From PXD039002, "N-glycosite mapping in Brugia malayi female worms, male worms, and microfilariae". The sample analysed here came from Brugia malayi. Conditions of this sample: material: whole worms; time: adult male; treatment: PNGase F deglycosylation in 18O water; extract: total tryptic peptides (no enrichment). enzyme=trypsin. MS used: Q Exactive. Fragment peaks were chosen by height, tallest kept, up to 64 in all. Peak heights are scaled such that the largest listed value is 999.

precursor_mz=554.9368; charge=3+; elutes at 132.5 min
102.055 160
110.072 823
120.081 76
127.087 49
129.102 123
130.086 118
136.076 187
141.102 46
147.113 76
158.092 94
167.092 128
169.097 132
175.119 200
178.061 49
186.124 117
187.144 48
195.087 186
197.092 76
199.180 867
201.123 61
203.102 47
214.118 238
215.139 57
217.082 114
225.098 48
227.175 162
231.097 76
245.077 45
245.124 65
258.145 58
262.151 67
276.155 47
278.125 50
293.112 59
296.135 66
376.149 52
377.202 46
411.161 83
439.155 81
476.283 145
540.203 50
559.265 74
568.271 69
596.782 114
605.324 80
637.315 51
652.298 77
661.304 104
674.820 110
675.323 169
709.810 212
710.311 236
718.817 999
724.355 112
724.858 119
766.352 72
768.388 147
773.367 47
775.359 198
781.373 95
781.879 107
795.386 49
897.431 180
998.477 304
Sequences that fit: {"LIDEGHTEYETISR": "secure"}
Modifications: none
Formula: C71H111N19O27
Theoretical neutral mass: 1661.7897 Da
Precursor error: -0.7 ppm
Source protein: BMA-SPC-1 (Bma-spc-1, A0A0H5S2L4)
Position in protein: 232-245
Organism: Brugia malayi
Precursor neutral mass: 1661.789 Da
Peak assignments: 175.119 = y1+, 262.151 = y2+, 476.283 = y4+, 605.324 = y5+, 768.388 = y6+, 897.431 = y7+, 998.477 = y8+, 568.271 = y9++, 596.782 = y10++, 661.304 = y11++, 718.817 = y12++, 775.359 = y13++, 227.175 = b2+, 158.092 = y1-NH3+, 245.124 = y2-NH3+, 559.265 = y9-H2O++, 652.298 = y11-H2O++, 709.810 = y12-H2O++, 710.311 = y12-NH3++, 766.352 = y13-H2O++, 199.180 = a2+, 167.092 = internal GH-CO, 187.144 = internal TI-CO, 195.087 = internal GH, 201.123 = internal IS, 203.102 = internal TE-CO, 215.139 = internal TI, 217.082 = internal DE-CO, 231.097 = internal TE, 245.077 = internal DE, 278.125 = internal GHT-H2O, 293.112 = internal EY, 296.135 = internal GHT, 439.155 = internal DEGH, 102.055 = imm E, 110.072 = imm H, 136.076 = imm Y